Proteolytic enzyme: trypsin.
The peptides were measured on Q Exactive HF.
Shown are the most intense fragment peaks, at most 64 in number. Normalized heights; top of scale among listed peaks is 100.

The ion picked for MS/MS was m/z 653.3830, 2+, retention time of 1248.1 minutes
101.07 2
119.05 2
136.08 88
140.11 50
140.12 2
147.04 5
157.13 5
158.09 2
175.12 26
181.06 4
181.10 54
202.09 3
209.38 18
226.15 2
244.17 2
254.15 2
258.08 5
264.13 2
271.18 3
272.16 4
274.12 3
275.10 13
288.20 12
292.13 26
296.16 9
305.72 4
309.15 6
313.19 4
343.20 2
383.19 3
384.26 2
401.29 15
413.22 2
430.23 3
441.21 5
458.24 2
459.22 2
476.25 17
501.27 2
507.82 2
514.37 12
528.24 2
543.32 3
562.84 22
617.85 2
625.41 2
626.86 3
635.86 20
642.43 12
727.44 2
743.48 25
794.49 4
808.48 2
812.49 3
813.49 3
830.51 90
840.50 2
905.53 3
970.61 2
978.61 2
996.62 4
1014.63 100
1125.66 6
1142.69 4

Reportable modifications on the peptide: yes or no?
Yes. Reportable: propionylation on K3.

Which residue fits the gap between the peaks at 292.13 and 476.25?
The match is lysine (K) with propionylation: gap 184.12, residue mass 184.12.

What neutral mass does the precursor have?
1304.751 Da, the result of (m/z minus 1.00728) times 2.

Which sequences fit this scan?
YQK(prop)STQLLLR
Assignment confidence: fairly confident

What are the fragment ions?
- y1+, 175.12
- y2+, 288.20
- y3+, 401.29
- y4+, 514.37
- y5+, 642.43
- y6+, 743.48
- y7+, 830.51
- y8+, 1014.63
- y8++, 507.82
- y9+, 1142.69
- b2+, 292.13
- b3+, 476.25
- y1-NH3+, 158.09
- y2-NH3+, 271.18
- y3-NH3+, 384.26
- y5-NH3+, 625.41
- y7-H2O+, 812.49
- y7-NH3+, 813.49
- y8-H2O+, 996.62
- y9-NH3+, 1125.66
- y9-H2O++, 562.84
- b2-H2O+, 274.12
- b2-NH3+, 275.10
- b3-H2O+, 458.24
- b3-NH3+, 459.22
- b8-NH3++, 501.27
- a2+, 264.13
- internal-K(prop)S-CO, 244.17
- internal-K(prop)S-H2O, 254.15
- internal-K(prop)S, 272.16
- internal-QK(prop), 313.19
- internal-TQL, 343.20
- internal-STQL, 430.23
- imm. Q, 101.07
- imm. Y, 136.08

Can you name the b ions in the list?
b2 and b3.